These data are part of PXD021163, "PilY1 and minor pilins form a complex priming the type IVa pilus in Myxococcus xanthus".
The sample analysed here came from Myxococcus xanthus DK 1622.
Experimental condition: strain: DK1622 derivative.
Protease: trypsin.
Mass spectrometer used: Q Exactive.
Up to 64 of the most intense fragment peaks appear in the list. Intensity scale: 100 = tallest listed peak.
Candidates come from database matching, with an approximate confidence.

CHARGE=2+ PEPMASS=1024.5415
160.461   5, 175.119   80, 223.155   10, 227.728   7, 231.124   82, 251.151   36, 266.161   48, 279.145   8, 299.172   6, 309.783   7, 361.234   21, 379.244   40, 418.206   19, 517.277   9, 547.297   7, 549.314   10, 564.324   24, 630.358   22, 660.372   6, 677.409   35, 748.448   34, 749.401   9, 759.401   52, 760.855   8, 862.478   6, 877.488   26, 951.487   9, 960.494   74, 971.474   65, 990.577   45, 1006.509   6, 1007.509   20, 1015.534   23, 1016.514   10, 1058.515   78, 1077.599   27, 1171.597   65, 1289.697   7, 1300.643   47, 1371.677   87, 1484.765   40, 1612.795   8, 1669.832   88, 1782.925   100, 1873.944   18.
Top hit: KHLGQLAELSPDELVQDR (confidence 99%)
Theoretical neutral mass: 2047.0698 Da
Error: -0.7 ppm
Matched intensity: 87%
Taxon: Myxococcus xanthus
Marked peaks: 175.119 y(1); 223.155 internal-HL-CO; 251.151 internal-HL; 266.161 b(2); 299.172 internal-LGQ; 361.234 b(3)-H2O; 379.244 b(3); 418.206 y(3); 517.277 y(4); 547.297 b(5)-NH3; 564.324 b(5); 630.358 y(5); 677.409 b(6); 748.448 b(7); 759.401 y(6); 877.488 b(8); 951.487 y(17)-H2O²⁺; 960.494 y(17)²⁺; 971.474 y(8); 990.577 b(9); 1015.534 precursor-H2O²⁺; 1058.515 y(9); 1077.599 b(10); 1171.597 y(10); 1289.697 b(12); 1300.643 y(11); 1371.677 y(12); 1484.765 y(13); 1669.832 y(15); 1782.925 y(16); 1873.944 b(17)